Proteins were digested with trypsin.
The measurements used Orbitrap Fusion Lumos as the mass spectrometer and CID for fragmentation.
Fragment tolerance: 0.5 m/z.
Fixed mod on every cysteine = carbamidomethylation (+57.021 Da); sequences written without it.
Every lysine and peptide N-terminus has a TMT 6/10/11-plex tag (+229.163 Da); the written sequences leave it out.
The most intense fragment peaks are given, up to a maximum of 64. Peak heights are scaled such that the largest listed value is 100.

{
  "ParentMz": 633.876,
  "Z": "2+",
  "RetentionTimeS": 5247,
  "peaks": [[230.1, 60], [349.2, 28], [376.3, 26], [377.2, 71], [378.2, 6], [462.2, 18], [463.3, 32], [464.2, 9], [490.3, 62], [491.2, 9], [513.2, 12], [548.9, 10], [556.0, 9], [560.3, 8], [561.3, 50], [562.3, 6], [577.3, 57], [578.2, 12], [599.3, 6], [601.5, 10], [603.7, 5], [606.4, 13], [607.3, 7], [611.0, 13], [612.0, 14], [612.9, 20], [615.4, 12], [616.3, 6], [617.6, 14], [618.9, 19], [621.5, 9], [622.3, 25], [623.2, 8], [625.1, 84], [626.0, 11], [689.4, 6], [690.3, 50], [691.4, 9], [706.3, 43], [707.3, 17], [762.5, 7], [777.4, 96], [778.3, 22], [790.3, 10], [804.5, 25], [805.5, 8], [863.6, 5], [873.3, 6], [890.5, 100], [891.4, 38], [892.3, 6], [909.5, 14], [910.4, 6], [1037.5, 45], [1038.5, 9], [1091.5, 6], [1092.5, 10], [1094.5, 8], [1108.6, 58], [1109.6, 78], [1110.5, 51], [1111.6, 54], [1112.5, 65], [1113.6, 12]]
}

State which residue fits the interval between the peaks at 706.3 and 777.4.
gap=71.1; residue=alanine (A); residue mass=71.0

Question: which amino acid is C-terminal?
K (lysine).

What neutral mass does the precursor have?
(m/z − 1.00728) × 2 = 1265.737 Da.

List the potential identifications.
{"FLAENSK": "99%"}

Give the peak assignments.
349.2  a1
376.3  y1
377.2  b1
378.2  b1 isotope
462.2  a2
463.3  y2
464.2  y2 isotope
490.3  b2
491.2  b2 isotope
560.3  y3-NH3
561.3  b3
562.3  b3 isotope
577.3  y3
578.2  y3 isotope
625.1  prec-H2O++
689.4  y4-NH3
690.3  b4
691.4  b4 isotope
706.3  y4
707.3  y4 isotope
777.4  y5
778.3  y5 isotope
804.5  b5
805.5  b5 isotope
890.5  y6

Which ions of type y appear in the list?
y1, y2, y3, y4, y5 and y6.

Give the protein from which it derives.
VPS35 endosomal protein-sorting factor-like (Vps35l, Q8BWQ6), residues 856 to 862.

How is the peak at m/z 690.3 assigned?
The ion b4 accounts for m/z 690.3: the first 4 residues (FLAE), charge 1+.

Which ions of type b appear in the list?
b1, b2, b3, b4 and b5.